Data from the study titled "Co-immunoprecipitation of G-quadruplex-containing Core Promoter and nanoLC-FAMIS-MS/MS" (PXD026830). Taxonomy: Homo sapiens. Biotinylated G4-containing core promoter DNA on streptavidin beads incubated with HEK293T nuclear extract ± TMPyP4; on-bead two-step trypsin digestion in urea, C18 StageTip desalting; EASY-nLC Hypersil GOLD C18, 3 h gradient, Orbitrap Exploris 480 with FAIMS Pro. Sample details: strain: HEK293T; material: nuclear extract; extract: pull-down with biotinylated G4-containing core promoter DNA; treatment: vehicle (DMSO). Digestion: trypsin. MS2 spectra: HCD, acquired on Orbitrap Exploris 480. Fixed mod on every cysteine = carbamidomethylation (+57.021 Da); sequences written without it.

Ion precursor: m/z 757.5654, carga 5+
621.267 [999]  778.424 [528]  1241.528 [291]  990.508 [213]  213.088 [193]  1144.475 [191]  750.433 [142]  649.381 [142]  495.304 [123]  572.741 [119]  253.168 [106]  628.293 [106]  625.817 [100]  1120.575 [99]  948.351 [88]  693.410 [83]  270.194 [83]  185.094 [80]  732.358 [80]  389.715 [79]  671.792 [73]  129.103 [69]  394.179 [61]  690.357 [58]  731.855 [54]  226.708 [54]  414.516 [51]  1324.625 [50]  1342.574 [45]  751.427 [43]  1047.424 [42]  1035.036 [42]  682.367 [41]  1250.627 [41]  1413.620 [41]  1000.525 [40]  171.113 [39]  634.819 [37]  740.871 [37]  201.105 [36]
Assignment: LRPAGPGEPDPMLSTHTQLTGTIATPPVCCPHCSK
Confidence: strong
Mods: only the fixed ones
Error: -2.5 ppm
Cleavages seen: 13 of 34
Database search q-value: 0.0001
Protein match: PR domain zinc finger protein 10 (PRDM10, Q9NQV6)
Taxon: Homo sapiens
Order not shown by the fragments: L1-R2, P3-G5, P6-G7, P9-D10, P11-I23, P31-H32, C33-K35
Fragment annotation: y(1)-H2O 129.103 | int. PD-CO 185.094 | int. PD 213.088 | b(2)-NH3 253.168 | b(2) 270.194 | b(8)++ 389.715 | y(3) 394.179 | y(10)+++ 414.516 | b(5) 495.304 | y(9)++ 572.741 | y(10)++ 621.267 | y(5) 628.293 | b(7) 649.381 | y(11)++ 671.792 | a(8) 750.433 | b(8) 778.424 | y(7) 948.351 | b(10) 990.508 | y(8) 1047.424 | b(22)-H2O++ 1120.575 | y(9) 1144.475 | y(10) 1241.528 | y(11) 1342.574 | y(12) 1413.620